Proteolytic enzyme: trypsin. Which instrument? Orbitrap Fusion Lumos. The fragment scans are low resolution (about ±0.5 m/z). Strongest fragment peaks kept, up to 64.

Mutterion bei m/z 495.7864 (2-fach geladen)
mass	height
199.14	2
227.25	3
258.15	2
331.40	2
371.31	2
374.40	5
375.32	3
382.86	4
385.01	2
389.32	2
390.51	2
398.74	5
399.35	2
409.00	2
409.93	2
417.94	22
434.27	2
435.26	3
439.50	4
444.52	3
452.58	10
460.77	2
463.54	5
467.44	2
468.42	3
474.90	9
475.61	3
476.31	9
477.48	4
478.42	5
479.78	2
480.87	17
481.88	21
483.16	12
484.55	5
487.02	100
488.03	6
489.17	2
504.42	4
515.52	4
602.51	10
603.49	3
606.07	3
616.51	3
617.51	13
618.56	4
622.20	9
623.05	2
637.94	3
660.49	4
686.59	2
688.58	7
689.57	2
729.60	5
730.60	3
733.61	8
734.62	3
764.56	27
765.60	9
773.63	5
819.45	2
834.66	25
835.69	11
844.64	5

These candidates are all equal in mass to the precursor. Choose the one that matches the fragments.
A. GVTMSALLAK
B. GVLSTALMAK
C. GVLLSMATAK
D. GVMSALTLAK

A, namely GVTMSALLAK.

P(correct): 0.99
Interpreted peaks:
y3: 331.40
y4: 444.52
y5: 515.52
y6: 602.51
y7: 733.61
y8: 834.66
y8(2+): 417.94
b4: 389.32
b5: 476.31
b7: 660.49
b8: 773.63
b9: 844.64
b4-H2O: 371.31
prec-H2O(2+): 487.02
b5 iso1: 477.48
y6 iso1: 603.49
y7 iso1: 734.62
y8 iso1: 835.69